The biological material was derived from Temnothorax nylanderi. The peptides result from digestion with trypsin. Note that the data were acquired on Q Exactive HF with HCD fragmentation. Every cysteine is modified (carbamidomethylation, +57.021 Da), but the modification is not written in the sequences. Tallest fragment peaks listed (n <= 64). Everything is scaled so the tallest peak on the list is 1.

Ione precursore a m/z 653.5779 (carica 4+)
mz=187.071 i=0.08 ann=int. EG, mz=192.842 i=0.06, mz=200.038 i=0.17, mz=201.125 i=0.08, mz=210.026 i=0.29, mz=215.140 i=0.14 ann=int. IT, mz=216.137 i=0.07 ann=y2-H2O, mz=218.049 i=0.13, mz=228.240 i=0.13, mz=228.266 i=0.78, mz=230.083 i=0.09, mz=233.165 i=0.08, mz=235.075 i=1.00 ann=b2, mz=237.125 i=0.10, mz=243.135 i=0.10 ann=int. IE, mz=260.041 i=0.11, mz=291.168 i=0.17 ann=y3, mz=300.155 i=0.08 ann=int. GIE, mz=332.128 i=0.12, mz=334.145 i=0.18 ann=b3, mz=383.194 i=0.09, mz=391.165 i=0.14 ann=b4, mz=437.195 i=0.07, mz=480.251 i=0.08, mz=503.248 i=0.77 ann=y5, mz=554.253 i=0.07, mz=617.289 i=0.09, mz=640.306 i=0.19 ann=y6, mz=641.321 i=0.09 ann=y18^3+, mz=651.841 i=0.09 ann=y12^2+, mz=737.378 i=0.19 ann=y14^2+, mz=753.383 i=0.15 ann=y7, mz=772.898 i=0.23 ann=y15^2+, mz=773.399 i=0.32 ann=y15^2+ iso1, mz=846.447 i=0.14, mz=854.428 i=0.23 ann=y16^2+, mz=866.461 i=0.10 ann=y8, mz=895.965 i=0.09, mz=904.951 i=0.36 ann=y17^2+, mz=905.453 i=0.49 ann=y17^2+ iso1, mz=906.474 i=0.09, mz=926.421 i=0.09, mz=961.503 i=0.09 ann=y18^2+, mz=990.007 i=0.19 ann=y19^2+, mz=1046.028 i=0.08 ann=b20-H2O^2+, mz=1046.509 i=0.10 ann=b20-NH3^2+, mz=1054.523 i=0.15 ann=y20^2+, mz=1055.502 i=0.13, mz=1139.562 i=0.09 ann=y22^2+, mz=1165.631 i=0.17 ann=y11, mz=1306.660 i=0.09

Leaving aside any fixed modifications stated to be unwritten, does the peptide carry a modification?
Yes, the peptide bears oxidation on M2.

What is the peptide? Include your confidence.
SM(ox)VGIEGITYAGNHGLEILHPDGSK (99%)

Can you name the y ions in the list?
y3, y5, y6, y7, y8, y11, y12, y14, y15, y16, y17, y18, y19, y20 and y22.